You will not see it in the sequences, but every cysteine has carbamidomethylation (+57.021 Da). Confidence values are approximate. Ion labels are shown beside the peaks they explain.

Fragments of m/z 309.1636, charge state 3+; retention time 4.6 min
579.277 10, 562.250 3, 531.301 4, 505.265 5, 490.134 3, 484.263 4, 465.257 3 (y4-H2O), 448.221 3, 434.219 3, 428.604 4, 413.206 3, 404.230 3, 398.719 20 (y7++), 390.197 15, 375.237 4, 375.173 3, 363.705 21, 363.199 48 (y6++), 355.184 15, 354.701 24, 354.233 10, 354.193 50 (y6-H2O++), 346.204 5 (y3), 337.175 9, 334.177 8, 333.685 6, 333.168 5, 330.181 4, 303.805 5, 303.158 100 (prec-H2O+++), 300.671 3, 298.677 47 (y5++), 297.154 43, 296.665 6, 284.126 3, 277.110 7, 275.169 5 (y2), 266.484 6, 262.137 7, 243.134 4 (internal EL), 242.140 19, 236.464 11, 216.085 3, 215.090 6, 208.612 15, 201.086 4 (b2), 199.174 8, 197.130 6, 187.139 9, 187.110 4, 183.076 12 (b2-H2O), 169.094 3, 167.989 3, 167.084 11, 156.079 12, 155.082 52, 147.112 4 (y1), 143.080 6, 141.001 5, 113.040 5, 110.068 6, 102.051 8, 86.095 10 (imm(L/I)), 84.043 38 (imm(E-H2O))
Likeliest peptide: EAELHAQK
Match confidence: very high, 98%
Elemental formula: C39H64N12O14
Explained intensity: 44%
Cleavages seen: 6 of 7
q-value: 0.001
Protein match: Heat shock 70 kDa protein, mitochondrial (L484_014800, W9SKK5)
Protein positions: 556-563
Measured neutral mass: 924.469 Da

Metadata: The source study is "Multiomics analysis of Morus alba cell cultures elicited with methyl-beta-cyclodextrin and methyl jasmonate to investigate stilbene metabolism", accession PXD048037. This one is from Morus alba. The sample: material: suspension culture cells; extract: total protein, phenol extraction, tryptic digest. The digest was prepared with trypsin. Measured on 6550 iFunnel Q-TOF LC/MS (CID).